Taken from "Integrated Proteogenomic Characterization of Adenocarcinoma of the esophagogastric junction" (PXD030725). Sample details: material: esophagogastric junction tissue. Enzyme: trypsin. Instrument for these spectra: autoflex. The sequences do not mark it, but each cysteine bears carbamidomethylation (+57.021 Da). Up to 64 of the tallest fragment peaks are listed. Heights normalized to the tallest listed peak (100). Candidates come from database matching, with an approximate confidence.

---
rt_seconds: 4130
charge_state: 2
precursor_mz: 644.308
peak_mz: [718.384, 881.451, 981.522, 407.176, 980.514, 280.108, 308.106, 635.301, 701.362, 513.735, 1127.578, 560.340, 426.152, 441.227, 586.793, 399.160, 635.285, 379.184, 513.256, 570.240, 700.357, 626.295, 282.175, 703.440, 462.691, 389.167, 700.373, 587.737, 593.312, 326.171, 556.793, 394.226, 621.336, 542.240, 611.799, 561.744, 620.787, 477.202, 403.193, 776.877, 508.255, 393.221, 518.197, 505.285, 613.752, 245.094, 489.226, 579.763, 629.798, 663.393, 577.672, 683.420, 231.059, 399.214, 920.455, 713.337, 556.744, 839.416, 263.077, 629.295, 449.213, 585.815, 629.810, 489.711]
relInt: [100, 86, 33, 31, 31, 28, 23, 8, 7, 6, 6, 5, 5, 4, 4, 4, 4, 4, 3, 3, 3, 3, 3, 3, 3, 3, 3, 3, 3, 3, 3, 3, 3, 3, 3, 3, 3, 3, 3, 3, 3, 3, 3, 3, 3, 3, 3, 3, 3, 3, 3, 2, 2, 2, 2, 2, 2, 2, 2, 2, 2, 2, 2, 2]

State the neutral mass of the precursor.
1286.601 Da; that is (m/z − 1.00728) times 2.

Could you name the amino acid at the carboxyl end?
Arginine (R).

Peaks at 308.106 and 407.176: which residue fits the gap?
The match is valine (V): gap 99.070, residue mass 99.068.

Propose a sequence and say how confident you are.
#1 CFVYPLDFAR [99%]

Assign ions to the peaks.
* 280.108 = a2
* 308.106 = b2
* 326.171 = int(PLD)
* 379.184 = a3
* 389.167 = b3-H2O
* 393.221 = y3
* 407.176 = b3
* 441.227 = y7++
* 508.255 = y4
* 542.240 = a4
* 570.240 = b4
* 621.336 = y5
* 635.301 = precursor-H2O++
* 700.373 = y6-H2O
* 701.362 = y6-NH3
* 718.384 = y6
* 881.451 = y7
* 980.514 = y8
* 981.522 = y8 M+1
* 1127.578 = y9

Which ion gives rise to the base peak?
That peak, m/z 718.384, is y6: the last 6 residues (PLDFAR), charge 1+.

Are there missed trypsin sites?
No missed cleavages.

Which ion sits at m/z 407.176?
That peak, m/z 407.176, is b3: the first 3 residues (CFV), charge 1+.